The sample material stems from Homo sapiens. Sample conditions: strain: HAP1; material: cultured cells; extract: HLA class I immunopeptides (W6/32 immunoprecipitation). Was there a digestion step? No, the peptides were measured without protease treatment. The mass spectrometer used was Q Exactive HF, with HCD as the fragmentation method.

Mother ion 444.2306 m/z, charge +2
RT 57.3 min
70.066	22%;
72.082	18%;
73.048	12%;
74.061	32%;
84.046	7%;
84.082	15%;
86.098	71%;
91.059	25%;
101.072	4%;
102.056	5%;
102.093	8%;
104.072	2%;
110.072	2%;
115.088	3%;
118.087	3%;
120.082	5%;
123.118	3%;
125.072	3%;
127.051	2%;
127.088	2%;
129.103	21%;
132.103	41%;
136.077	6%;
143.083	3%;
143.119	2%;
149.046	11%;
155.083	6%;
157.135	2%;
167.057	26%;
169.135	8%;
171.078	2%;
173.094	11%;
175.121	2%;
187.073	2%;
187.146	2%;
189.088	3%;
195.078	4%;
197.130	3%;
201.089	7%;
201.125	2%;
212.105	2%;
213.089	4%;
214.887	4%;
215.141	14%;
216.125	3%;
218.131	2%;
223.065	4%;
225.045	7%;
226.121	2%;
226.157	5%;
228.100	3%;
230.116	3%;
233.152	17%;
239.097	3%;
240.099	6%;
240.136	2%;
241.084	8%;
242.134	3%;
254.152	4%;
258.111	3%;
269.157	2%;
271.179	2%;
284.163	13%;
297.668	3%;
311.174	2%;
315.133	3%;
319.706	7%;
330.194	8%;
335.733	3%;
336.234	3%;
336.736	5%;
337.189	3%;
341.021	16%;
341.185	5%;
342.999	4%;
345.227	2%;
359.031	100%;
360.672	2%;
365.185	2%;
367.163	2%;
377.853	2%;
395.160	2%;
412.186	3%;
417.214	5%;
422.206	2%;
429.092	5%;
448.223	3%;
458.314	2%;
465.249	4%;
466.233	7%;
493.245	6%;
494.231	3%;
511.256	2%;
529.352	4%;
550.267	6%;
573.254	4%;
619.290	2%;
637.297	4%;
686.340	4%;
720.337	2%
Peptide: QEGPVGSTL
Probability correct: 99%
Lower-ranked matches: -
PTMs: none
Molecular formula: C37H62N10O15
Monoisotopic mass: 886.4396 Da
Error: +7.9 ppm
Matched intensity: 38%
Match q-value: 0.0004
Protein match: Myotubularin-related protein 5 (SBF1, O95248)
Taxon: Homo sapiens
Order taken from the database: Q1-E2, G6-S7
Identified fragments: 86.098 imm. L/I; 132.103 y(1); 74.061 imm. T; 70.066 imm. P; 72.082 imm. V; 233.152 y(2); 215.141 y(2)-18; 241.084 b(2)-17; 84.046 imm. E-18; 550.267 b(6)-18; 240.099 b(2)-18; 493.245 b(5)-18; 102.056 imm. E; 341.185 int PVGS; 254.152 int GPV; 101.072 a(1); 637.297 b(7)-18; 230.116 a(2); 315.133 b(3); 494.231 b(5)-17; 258.111 b(2); 412.186 b(4); 511.256 b(5); 311.174 int GPVG; 395.160 b(4)-17